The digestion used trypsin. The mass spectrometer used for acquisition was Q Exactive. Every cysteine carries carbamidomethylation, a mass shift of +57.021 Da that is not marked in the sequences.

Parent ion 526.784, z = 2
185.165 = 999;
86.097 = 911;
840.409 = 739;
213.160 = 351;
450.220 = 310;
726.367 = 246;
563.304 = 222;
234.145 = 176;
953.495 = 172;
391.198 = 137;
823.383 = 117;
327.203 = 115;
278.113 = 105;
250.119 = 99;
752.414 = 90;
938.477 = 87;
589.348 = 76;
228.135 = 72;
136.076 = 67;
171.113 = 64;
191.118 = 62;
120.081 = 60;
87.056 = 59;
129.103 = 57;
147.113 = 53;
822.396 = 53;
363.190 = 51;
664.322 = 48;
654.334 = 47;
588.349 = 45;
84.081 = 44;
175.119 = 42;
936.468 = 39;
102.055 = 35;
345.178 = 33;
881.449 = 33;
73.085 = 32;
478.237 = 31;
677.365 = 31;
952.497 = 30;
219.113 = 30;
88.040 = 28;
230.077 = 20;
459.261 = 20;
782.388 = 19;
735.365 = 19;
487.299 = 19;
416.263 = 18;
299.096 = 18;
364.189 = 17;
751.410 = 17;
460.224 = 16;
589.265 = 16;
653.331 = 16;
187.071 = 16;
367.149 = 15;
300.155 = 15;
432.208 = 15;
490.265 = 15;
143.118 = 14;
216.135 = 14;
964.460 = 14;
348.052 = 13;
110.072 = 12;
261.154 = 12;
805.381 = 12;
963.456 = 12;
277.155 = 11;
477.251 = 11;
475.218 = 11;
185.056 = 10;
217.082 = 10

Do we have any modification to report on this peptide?
Nope.

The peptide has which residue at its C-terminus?
K = lysine.

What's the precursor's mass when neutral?
The value is 1051.553 Da, the product of (m/z − 1.00728) and 2.

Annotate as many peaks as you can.
147.11 y(1)
234.15 y(2)
363.19 y(3)
450.22 y(4)
563.30 y(5)
726.37 y(6)
840.41 y(7)
953.50 y(8)
477.25 y(8)++
213.16 b(2)
327.20 b(3)
490.27 b(4)
129.10 y(1)-H2O
216.14 y(2)-H2O
345.18 y(3)-H2O
432.21 y(4)-H2O
822.40 y(7)-H2O
823.38 y(7)-NH3
936.47 y(8)-NH3
185.17 a(2)
217.08 internal-SE
228.14 internal-LN
250.12 internal-NY-CO
277.16 internal-YL
278.11 internal-NY
364.19 internal-YLS
391.20 internal-LNY
84.08 K-NH3 immonium
86.10 L/I immonium
87.06 N immonium
102.06 E immonium
136.08 Y immonium

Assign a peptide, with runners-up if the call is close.
VLNYLSESK (almost certain)
Looks chimeric with: LGEYTAAGLR/2 at m/z 525.78, with b(2) 171.11, y(1) 175.12, b(3) 300.16, y(4) 416.26, y(5) 487.30, y(6) 588.35, y(7) 751.41